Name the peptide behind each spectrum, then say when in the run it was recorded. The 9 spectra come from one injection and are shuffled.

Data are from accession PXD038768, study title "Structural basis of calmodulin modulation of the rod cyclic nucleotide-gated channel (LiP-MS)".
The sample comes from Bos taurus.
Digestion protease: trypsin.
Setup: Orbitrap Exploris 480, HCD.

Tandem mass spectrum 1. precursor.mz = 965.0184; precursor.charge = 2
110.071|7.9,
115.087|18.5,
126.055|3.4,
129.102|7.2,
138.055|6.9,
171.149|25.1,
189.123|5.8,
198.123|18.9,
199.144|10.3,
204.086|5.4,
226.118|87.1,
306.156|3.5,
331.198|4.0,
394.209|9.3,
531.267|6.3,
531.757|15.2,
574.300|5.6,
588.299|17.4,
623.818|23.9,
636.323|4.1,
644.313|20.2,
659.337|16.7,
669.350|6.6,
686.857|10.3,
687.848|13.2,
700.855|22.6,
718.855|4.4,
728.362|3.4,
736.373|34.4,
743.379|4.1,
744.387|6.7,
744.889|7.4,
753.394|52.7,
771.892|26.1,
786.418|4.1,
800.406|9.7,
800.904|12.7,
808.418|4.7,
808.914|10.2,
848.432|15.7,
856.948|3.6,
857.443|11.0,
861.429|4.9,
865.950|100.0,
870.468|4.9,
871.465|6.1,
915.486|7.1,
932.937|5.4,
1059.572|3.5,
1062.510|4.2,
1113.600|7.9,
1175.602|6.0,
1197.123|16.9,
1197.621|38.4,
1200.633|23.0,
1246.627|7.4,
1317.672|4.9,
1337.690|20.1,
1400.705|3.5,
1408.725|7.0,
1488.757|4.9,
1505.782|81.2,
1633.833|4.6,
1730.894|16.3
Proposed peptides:
- VVPQPAHSSRPSQNIAAGL | high
Fragment ions:
y17++ 865.950
int(PQ) 226.118
y15+ 1505.782
y15++ 753.394
a2+ 171.149
y12+ 1200.633
y13+ 1337.690
int(PQ-CO) 198.123
y17+ 1730.894
y17-NH3++ 857.443
b2+ 199.144
y16-NH3++ 808.914
int(PQPA) 394.209
H immonium 110.071
y11+ 1113.600
y15-H2O++ isotope 744.889
y18++ 915.486
y14+ 1408.725
y15-H2O++ 744.387
y13++ 669.350
int(PQPAH) 531.267
y2+ 189.123
y9+ 870.468
y15-NH3+ 1488.757
y16-H2O++ 808.418
y16+ 1633.833
b14++ 743.379
int(PAHSSR) 636.323
y4+ 331.198
y17-H2O++ 856.948
int(PAH) 306.156
b10+ 1059.572
Eluted at 60.1 min

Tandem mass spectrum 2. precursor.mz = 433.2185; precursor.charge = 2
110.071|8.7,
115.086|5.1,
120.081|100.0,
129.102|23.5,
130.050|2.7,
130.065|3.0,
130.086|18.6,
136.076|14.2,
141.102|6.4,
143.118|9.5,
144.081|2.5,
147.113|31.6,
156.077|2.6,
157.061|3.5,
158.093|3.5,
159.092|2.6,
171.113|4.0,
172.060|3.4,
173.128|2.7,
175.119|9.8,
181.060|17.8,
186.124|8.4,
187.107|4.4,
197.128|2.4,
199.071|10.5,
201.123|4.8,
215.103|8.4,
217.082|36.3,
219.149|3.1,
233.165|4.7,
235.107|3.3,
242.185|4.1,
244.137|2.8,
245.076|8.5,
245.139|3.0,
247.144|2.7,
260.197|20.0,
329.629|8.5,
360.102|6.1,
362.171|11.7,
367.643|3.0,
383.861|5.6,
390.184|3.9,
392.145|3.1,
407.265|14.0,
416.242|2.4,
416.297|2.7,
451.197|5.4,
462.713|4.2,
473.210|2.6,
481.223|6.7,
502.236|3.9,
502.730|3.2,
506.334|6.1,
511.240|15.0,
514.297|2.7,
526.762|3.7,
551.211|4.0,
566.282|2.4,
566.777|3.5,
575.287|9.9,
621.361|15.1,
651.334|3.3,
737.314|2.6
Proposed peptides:
- DEDVFLK | high
Fragment ions:
F immonium 120.081
a2+ 217.082
y1+ 147.113
y1-H2O+ 129.102
y2+ 260.197
y1-NH3+ 130.086
y5+ 621.361
y3+ 407.265
int(DVF) 362.171
b2+ 245.076
int(DV) 215.103
y4+ 506.334
b3+ 360.102
int(DV-CO) 187.107
y2-H2O+ 242.185
int(VF-CO) 219.149
int(VF) 247.144
Eluted at 58.3 min

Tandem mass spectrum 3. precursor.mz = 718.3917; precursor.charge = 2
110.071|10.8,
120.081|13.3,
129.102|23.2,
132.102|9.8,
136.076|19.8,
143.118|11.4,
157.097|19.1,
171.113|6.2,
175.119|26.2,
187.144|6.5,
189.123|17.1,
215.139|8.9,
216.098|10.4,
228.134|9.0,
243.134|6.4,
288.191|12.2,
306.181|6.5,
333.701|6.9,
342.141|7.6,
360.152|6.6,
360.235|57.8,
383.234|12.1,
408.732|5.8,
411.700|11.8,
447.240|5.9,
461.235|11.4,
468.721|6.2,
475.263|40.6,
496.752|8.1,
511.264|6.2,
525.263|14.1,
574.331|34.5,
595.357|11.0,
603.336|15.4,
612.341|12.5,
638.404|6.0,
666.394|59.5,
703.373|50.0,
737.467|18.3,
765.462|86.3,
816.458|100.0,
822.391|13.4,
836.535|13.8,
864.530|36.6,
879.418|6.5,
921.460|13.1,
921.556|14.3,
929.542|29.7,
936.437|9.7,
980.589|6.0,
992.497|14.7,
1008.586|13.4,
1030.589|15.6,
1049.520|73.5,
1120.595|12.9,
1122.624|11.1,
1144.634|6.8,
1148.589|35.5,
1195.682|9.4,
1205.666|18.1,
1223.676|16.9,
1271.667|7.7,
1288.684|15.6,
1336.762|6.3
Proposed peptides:
- IGLHSGPC(cam)VAGVVGL | high
Fragment ions:
b11+ 1049.520
b12+ 1148.589
y2+ 189.123
b10+ 992.497
b11++ 525.263
b8+ 822.391
b9+ 921.460
a12+ 1120.595
y3+ 288.191
b8++ 411.700
b9++ 461.235
a2+ 143.118
H immonium 110.071
y1+ 132.102
int(VAG) 228.134
b10++ 496.752
b2+ 171.113
Eluted at 97.9 min

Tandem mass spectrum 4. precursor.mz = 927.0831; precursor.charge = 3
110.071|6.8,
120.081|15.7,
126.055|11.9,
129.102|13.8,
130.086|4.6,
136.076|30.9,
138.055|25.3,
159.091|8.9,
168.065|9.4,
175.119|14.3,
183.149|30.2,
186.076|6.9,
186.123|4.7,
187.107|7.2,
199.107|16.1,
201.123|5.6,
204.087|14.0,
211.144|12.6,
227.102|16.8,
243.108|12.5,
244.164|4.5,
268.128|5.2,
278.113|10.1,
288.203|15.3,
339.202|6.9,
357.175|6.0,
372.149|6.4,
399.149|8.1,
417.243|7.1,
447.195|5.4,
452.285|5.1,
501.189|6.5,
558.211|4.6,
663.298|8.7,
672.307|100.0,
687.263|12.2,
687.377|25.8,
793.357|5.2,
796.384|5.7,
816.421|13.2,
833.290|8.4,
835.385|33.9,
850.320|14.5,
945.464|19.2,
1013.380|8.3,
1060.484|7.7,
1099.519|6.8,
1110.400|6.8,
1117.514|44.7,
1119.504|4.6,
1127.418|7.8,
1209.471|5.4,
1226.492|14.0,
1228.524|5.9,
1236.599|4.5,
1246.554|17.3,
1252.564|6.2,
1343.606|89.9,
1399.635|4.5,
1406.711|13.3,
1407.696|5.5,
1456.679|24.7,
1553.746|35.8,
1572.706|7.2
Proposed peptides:
- NQEEGEYYNVPIPEGDEEGNVELR | high
Fragment ions:
y12++ 672.307
y12+ 1343.606
y10+ 1117.514
y14+ 1553.746
Y immonium 136.076
int(PI-CO) 183.149
y6+ 687.377
y13+ 1456.679
y8+ 945.464
y11+ 1246.554
int(PE) 227.102
int(PE-CO) 199.107
y2+ 288.203
b7+ 850.320
y1+ 175.119
b10+ 1226.492
y7+ 816.421
int(PI) 211.144
b2+ 243.108
b6+ 687.263
int(YN) 278.113
y12-H2O++ 663.298
b7-NH3+ 833.290
b8+ 1013.380
int(PEGD) 399.149
b9+ 1127.418
y9+ 1060.484
y3+ 417.243
b9-NH3+ 1110.400
y10-H2O+ 1099.519
b4+ 501.189
b3+ 372.149
y11-H2O+ 1228.524
b10-NH3+ 1209.471
b5+ 558.211
Eluted at 90.5 min

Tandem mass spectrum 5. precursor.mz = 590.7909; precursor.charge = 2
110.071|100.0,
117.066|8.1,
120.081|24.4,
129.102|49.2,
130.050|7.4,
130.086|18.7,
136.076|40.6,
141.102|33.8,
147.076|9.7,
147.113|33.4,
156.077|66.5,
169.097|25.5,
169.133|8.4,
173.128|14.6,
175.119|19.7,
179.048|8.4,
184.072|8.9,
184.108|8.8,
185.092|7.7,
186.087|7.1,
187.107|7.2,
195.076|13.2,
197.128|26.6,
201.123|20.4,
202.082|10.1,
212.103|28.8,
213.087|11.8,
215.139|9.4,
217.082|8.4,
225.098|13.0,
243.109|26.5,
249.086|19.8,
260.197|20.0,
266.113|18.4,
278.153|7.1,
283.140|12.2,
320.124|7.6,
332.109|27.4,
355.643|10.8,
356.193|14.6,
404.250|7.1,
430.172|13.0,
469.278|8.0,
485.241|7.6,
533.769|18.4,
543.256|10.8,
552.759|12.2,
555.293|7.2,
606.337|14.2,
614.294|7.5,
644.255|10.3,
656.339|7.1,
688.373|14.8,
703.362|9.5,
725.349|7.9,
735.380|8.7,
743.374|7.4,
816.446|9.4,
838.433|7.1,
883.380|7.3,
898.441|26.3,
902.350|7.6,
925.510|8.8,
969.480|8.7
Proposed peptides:
- NPAYEHILSH | high
Fragment ions:
H immonium 110.071
y1+ 156.077
Y immonium 136.076
int(PA-CO) 141.102
b2+ 212.103
y2+ 243.109
y7+ 898.441
int(PA) 169.097
int(LS) 201.123
y9++ 533.769
b3-NH3+ 266.113
int(LS-CO) 173.128
y3+ 356.193
y5+ 606.337
b2-NH3+ 195.076
int(YEH) 430.172
y2-H2O+ 225.098
b3+ 283.140
int(YEHI) 543.256
a2+ 184.108
y6+ 735.380
y8+ 969.480
y4+ 469.278
y8++ 485.241
Eluted at 53.4 min

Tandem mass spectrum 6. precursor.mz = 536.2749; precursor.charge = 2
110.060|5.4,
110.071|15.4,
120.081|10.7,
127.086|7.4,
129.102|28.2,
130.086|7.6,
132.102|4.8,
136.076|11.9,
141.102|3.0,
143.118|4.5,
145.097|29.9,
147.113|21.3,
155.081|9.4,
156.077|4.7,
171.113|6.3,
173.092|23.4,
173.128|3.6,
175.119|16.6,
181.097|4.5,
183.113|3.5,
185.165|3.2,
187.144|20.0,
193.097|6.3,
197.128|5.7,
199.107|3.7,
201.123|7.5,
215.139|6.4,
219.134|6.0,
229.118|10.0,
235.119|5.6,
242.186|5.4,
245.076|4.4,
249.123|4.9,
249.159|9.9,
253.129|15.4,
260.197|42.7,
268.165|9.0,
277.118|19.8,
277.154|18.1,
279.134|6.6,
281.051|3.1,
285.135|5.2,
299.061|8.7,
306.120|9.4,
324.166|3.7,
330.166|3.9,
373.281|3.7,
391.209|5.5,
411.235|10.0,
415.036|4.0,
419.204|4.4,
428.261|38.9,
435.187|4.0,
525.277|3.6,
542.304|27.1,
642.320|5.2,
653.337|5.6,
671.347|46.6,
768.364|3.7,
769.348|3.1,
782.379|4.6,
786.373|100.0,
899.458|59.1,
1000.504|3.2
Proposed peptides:
- ATLDENPGVR | high
Fragment ions:
y7+ 786.373
y8+ 899.458
y6+ 671.347
y4+ 428.261
a2+ 145.097
y5+ 542.304
b2+ 173.092
int(TL-CO) 187.144
y1+ 175.119
int(LD) 229.118
y4-NH3+ 411.235
b2-H2O+ 155.081
b3-H2O+ 268.165
int(LD-CO) 201.123
int(TL) 215.139
int(TL-H2O) 197.128
y6-H2O+ 653.337
int(DE) 245.076
int(TLD) 330.166
y7-H2O+ 768.364
y5-NH3+ 525.277
y9+ 1000.504
y7-NH3+ 769.348
Eluted at 34.7 min

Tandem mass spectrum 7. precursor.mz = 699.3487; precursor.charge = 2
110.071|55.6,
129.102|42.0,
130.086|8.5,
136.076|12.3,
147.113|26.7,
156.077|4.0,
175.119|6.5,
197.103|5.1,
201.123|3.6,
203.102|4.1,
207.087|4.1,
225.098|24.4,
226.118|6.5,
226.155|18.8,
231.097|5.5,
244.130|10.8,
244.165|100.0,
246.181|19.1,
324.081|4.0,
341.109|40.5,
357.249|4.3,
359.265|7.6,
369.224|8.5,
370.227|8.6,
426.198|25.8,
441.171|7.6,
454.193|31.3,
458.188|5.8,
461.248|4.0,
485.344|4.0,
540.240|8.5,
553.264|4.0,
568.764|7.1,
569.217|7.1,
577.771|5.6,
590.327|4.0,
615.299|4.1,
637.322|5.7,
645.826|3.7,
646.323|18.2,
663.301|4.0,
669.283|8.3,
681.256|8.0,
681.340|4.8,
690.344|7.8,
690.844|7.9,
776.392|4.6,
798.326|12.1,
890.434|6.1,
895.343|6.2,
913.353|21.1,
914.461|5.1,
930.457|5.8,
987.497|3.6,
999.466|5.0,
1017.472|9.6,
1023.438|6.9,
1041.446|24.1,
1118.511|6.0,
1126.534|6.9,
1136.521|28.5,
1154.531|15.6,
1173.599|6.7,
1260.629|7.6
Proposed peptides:
- HSTDVEEDKIPK | high
Fragment ions:
y2+ 244.165
H immonium 110.071
y1-H2O+ 129.102
b10-H2O+ 1136.521
y1+ 147.113
b2+ 225.098
b9+ 1041.446
b8+ 913.353
y2-H2O+ 226.155
b10+ 1154.531
b7+ 798.326
int(DK) 244.130
y1-NH3+ 130.086
b5+ 540.240
b6+ 669.283
precursor-H2O++ isotope 690.844
precursor-H2O++ 690.344
y11+ 1260.629
b4+ 441.171
b10-H2O++ 568.764
b9-H2O+ 1023.438
a10+ 1126.534
y10+ 1173.599
b8-H2O+ 895.343
b10++ 577.771
a2+ 197.103
y3+ 357.249
b2-H2O+ 207.087
y4+ 485.344
Eluted at 29.8 min

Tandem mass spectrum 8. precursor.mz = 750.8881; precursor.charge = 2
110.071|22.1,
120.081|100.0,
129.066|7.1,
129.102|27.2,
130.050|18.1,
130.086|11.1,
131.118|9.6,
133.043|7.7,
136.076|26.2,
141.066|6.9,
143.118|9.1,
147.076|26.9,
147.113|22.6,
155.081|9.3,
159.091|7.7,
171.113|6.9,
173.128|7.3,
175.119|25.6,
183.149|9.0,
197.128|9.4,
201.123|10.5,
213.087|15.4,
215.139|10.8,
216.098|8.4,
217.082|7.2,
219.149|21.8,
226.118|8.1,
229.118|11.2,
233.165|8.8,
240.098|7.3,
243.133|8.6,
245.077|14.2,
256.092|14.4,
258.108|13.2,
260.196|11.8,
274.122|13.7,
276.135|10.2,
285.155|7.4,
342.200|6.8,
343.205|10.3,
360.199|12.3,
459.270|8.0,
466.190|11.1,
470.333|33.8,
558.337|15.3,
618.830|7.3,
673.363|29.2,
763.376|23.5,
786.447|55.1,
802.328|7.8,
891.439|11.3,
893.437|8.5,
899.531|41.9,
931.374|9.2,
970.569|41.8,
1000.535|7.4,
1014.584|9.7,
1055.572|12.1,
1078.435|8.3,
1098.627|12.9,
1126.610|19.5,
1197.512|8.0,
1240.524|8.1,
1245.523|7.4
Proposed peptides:
- GTDEQAIIDVVANR | high
Fragment ions:
y7+ 786.447
y8+ 899.531
y9+ 970.569
y6+ 673.363
y1+ 175.119
y5+ 558.337
b3-H2O+ 256.092
y10+ 1098.627
y3+ 360.199
y4+ 459.270
int(VAN) 285.155
b2-H2O+ 141.066
int(IID) 342.200
Eluted at 90.7 min

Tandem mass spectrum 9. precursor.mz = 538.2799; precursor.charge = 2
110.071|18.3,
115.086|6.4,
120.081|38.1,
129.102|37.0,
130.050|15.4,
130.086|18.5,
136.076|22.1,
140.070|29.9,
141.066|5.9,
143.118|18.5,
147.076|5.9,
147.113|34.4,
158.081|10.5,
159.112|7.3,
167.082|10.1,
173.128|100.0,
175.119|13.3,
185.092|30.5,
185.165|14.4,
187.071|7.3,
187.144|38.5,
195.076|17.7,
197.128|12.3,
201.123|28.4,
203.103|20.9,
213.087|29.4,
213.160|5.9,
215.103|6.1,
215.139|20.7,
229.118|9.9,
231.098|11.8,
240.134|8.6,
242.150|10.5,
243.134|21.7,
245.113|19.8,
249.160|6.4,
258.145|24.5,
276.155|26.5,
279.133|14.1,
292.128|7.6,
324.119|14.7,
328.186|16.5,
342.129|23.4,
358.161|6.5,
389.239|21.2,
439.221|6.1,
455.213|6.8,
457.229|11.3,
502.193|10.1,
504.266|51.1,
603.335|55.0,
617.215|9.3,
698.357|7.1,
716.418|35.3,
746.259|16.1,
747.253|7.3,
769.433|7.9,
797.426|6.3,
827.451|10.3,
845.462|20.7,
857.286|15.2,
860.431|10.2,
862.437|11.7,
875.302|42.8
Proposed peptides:
- ETELVDIEK | high
Fragment ions:
y5+ 603.335
y4+ 504.266
y1-H2O+ 129.102
y6+ 716.418
y1+ 147.113
b2-H2O+ 213.087
y2+ 276.155
y2-H2O+ 258.145
b3-H2O+ 342.129
y3+ 389.239
a2+ 203.103
y7+ 845.462
y1-NH3+ 130.086
int(LVD) 328.186
b2+ 231.098
int(ELVD) 457.229
y7-H2O+ 827.451
b4-H2O+ 455.213
int(DIE) 358.161
Eluted at 58.7 min